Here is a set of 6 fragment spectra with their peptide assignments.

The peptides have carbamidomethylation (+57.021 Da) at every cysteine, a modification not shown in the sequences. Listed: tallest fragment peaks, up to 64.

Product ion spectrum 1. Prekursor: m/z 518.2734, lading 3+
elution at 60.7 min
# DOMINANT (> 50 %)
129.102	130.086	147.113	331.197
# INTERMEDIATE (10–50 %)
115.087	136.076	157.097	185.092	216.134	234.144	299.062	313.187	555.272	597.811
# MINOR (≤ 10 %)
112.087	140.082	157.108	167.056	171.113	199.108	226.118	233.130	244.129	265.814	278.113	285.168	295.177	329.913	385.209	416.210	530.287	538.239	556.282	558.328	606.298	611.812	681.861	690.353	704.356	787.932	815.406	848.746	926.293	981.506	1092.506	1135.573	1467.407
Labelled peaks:
112.087  imm(R-NH3)
129.102  y_1-H2O
130.086  y_1-NH3
136.076  imm(Y)
147.113  y_1
157.097  y_3-H2O^2
185.092  internal PS
216.134  y_2-H2O
234.144  y_2
278.113  internal YN
285.168  b_2
313.187  y_3-H2O
331.197  y_3
416.210  b_3
555.272  b_8^2
558.328  y_5
611.812  b_9^2
690.353  y_11-NH3^2
704.356  y_6-NH3
815.406  b_6-NH3
981.506  y_8
1092.506  b_8-NH3
Peptide candidates: {"RQMRPYYNLPSK": 0.99}

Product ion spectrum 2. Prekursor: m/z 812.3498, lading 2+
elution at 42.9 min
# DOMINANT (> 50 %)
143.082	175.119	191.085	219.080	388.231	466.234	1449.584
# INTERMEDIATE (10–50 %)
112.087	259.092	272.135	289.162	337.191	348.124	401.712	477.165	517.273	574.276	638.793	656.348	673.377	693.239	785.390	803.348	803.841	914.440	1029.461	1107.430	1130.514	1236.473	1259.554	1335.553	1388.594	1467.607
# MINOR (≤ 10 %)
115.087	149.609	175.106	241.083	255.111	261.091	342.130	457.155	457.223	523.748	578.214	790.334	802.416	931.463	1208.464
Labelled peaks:
112.087  imm(R-NH3)
175.119  y_1
191.085  a_2
219.080  b_2
241.083  internal EE-H2O
259.092  internal EE
261.091  internal ME
272.135  y_2-NH3
289.162  y_2
348.124  b_3
388.231  y_3
401.712  y_6^2
457.223  y_7-H2O^2
466.234  y_7^2
477.165  b_4
517.273  y_4
523.748  y_8^2
574.276  y_9^2
578.214  b_5
638.793  y_10^2
656.348  y_5-NH3
673.377  y_5
693.239  b_6
785.390  y_6-NH3
802.416  y_6
803.348  prec-H2O^2
803.841  prec-NH3^2
914.440  y_7-NH3
931.463  y_7
1029.461  y_8-NH3
1107.430  b_9
1130.514  y_9-NH3
1236.473  b_10
1259.554  y_10-NH3
1335.553  b_11
1388.594  y_11-NH3
1449.584  b_12
Peptide candidates: {"SMEETDEEREVNR": 0.99}

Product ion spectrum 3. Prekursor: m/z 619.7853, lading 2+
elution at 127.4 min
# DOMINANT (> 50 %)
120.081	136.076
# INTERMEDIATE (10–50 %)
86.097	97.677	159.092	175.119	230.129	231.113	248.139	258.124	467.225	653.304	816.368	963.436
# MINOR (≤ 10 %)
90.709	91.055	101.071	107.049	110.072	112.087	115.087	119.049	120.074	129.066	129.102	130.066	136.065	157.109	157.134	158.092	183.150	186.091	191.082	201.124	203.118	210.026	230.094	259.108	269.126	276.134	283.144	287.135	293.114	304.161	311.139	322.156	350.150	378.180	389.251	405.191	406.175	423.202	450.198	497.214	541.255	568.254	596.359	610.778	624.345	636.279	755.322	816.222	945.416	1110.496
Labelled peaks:
101.071  a_1
112.087  imm(R-NH3)
120.081  imm(F)
136.076  imm(Y)
157.109  y_1-H2O
158.092  y_1-NH3
159.092  imm(W)
175.119  y_1
248.139  a_2
258.124  b_2-H2O
259.108  b_2-NH3
276.134  b_2
283.144  internal FY-CO
287.135  y_2-NH3
293.114  internal YE
304.161  y_2
311.139  internal FY
322.156  internal YW-CO
350.150  internal YW
405.191  b_3-H2O
406.175  b_3-NH3
423.202  b_3
450.198  y_3-NH3
467.225  y_3
568.254  b_4-H2O
610.778  prec-H2O^2
636.279  y_4-NH3
653.304  y_4
755.322  b_5-NH3
816.368  y_5
963.436  y_6
1110.496  y_7
Peptide candidates: {"QFFYWYER": 0.99}

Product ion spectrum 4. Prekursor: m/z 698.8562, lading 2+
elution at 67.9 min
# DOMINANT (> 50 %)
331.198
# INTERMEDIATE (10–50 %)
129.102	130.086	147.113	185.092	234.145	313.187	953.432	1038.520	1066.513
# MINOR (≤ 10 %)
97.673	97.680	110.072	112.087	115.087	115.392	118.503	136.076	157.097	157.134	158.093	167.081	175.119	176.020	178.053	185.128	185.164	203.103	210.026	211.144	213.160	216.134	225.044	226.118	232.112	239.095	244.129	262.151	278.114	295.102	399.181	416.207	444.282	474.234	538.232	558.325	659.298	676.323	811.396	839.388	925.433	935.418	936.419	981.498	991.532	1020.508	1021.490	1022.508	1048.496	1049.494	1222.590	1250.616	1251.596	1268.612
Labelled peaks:
112.087  imm(R-NH3)
129.102  y_1-H2O
130.086  y_1-NH3
136.076  imm(Y)
147.113  y_1
157.097  internal PS-CO
167.081  internal PS-H2O
185.092  internal PS
211.144  internal LP
216.134  y_2-H2O
232.112  a_2
234.145  y_2
278.114  internal YN
313.187  y_3-H2O
331.198  y_3
399.181  b_3-NH3
416.207  b_3
444.282  y_4
538.232  internal PYYN
558.325  y_5
659.298  b_5-NH3
676.323  b_5
811.396  a_6
839.388  b_6
925.433  a_7
935.418  b_7-H2O
953.432  b_7
981.498  y_8
1038.520  a_8
1048.496  b_8-H2O
1049.494  b_8-NH3
1066.513  b_8
Peptide candidates: {"QMRPYYNLPSK": 0.99}

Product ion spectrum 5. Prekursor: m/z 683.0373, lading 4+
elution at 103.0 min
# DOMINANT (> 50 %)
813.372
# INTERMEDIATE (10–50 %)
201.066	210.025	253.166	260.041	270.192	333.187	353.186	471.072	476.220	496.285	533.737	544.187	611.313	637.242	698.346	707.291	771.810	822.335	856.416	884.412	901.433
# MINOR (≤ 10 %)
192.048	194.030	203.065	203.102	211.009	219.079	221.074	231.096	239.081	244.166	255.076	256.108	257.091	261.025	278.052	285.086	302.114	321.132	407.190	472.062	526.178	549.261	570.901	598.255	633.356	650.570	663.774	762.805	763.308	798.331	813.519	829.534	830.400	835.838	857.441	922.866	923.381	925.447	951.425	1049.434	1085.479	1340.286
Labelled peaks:
203.065  internal DS
203.102  internal TE-CO
219.079  internal SM
231.096  internal TE
253.166  b_2-NH3
270.192  b_2
333.187  y_3
353.186  y_6^2
407.190  b_7^2
476.220  y_8^2
496.285  b_4
533.737  y_9^2
544.187  internal PEDSD
549.261  y_5
598.255  y_10^2
611.313  b_5
663.774  y_11^2
698.346  b_6
707.291  y_12^2
762.805  y_13-H2O^2
763.308  y_13-NH3^2
771.810  y_13^2
813.372  b_7
822.335  y_14^2
856.416  a_8
884.412  b_8
923.381  y_15^2
951.425  y_8
1049.434  y_9-NH3
Peptide candidates: {"IRPEDSDAW(ox)TESMEDMDRSESAR": 0.90}

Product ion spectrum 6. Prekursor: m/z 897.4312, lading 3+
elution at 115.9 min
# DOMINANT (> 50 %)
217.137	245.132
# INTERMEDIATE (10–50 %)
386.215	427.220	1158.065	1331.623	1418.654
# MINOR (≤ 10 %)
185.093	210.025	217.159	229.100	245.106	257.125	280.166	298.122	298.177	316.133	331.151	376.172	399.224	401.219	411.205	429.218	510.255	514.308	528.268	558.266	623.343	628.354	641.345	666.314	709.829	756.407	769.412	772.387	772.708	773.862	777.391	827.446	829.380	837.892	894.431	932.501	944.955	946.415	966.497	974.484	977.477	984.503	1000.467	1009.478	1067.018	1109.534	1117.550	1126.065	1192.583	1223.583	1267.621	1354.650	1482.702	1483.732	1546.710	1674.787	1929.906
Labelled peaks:
185.093  internal PS
217.137  a_2
229.100  internal MP
245.132  b_2
257.125  internal QQ
280.166  internal PSL-H2O
298.122  internal MPS-H2O
298.177  internal PSL
316.133  internal MPS
376.172  b_3
386.215  y_4
427.220  internal PSLE
429.218  internal IMPS
514.308  y_5
528.268  internal PSLET
628.354  y_6
666.314  y_12^2
709.829  y_13^2
756.407  y_7
773.862  y_14^2
827.446  y_8
829.380  y_15-NH3^2
837.892  y_15^2
894.431  y_16^2
944.955  y_17^2
974.484  y_9
977.477  y_18-CH4SO^2
1000.467  y_18-H2O^2
1009.478  y_18^2
1109.534  y_20^2
1126.065  y_21-CH4SO^2
1158.065  y_21^2
1223.583  y_22^2
1267.621  y_12-CH4SO
1331.623  y_12
1354.650  y_13-CH4SO
1418.654  y_13
1546.710  y_14
1674.787  y_15
Peptide candidates: {"MIMPSLETLQQSPEMM(ox)AQNKPGGR": 0.95}

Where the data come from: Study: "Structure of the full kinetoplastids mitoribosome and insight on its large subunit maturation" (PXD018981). Organisms in this study: Leishmania tarentolae and Trypanosoma cruzi cruzi. Cleavage enzyme: trypsin. MS2 spectra: HCD, acquired on Q Exactive.